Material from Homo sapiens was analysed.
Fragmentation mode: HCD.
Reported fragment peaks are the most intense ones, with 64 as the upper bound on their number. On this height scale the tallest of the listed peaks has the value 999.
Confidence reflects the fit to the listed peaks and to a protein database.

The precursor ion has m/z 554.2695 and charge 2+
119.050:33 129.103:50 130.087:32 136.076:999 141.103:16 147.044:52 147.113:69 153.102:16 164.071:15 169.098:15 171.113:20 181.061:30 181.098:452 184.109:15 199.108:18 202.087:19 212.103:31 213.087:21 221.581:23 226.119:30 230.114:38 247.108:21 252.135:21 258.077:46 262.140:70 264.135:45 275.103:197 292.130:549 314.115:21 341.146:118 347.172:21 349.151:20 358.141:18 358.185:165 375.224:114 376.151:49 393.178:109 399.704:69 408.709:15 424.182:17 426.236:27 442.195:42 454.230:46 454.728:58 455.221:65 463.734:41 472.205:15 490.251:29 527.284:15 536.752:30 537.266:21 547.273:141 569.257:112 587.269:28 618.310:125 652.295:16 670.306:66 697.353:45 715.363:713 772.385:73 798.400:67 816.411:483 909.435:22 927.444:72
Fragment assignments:
- y1-H2O, 129.103
- y1-NH3, 130.087
- Y immonium, 136.076
- internal PA-CO, 141.103
- y1, 147.113
- internal PA, 169.098
- internal TP-CO, 171.113
- internal TP-H2O, 181.098
- internal TP, 199.108
- internal QT-H2O, 212.103
- internal PAG, 226.119
- internal QT, 230.114
- y2, 262.140
- a2, 264.135
- b2-NH3, 275.103
- b2, 292.130
- internal PAGD, 341.146
- y7++, 358.185
- y3, 375.224
- b3-NH3, 376.151
- b3, 393.178
- y8-H2O++, 399.704
- y8++, 408.709
- internal PAGDL, 454.230
- y9-H2O++, 463.734
- y4, 490.251
- y5, 547.273
- internal PAGDLD, 569.257
- y6, 618.310
- y7-H2O, 697.353
- y7, 715.363
- y8-H2O, 798.400
- y8, 816.411
- y9-NH3, 927.444
Matches:
1. YQTPAGDLDK (prob. 99%)
Explained intensity: 85%
Bonds covered: 8 of 9
Source protein: 2'-5'-oligoadenylate synthase 3 (OAS3, Q9Y6K5)
Protein positions: 748-757
Taxon: Homo sapiens
Residues the ladder does not order: Y1-Q2